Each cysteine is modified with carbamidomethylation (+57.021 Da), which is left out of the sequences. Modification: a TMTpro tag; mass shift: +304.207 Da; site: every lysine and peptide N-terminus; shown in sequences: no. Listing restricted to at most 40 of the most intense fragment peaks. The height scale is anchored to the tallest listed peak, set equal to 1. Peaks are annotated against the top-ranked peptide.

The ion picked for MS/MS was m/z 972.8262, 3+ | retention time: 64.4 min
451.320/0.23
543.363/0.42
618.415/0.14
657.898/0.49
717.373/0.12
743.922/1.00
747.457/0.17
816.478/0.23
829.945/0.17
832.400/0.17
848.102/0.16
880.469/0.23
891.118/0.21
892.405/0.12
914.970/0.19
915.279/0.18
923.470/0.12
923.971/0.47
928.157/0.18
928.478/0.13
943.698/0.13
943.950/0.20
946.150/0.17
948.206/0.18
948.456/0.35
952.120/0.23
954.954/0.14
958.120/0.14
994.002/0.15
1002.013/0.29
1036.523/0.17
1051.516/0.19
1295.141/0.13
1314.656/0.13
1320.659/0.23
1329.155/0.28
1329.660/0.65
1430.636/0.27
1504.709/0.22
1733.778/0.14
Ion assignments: 451.320 [y1]; 543.363 [y4^2+]; 657.898 [y6^2+]; 743.922 [y8^2+]; 829.945 [y10^2+]; 880.469 [y11^2+]; 1002.013 [y14^2+]; 618.415 [b3]; 747.457 [b4]; 1430.636 [b11]; 1036.523 [y15-98^2+]; 816.478 [b5-98]; 1504.709 [b13-98]; 1733.778 [b15-98]
Putative peptide: TVLES(+79.97)GGETGDGDNDTTKK (confidence 0.99)
PTMs: phosphorylation on S5 | Calculated mass: 2915.4583 Da | Precursor mass error: -0.5 ppm | Intensity explained: 44% | Cleavages seen: 9 of 18 | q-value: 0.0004 | Taxon: Mus musculus | Order taken from the database: T1-L3, G6-E8, G10-D11, G12-D13, N14-D15, T16-K18

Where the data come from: Organism of origin: Mus musculus. Sample conditions: material: bone marrow-derived macrophages. The digest was prepared with trypsin. These are CID spectra acquired on Orbitrap Eclipse.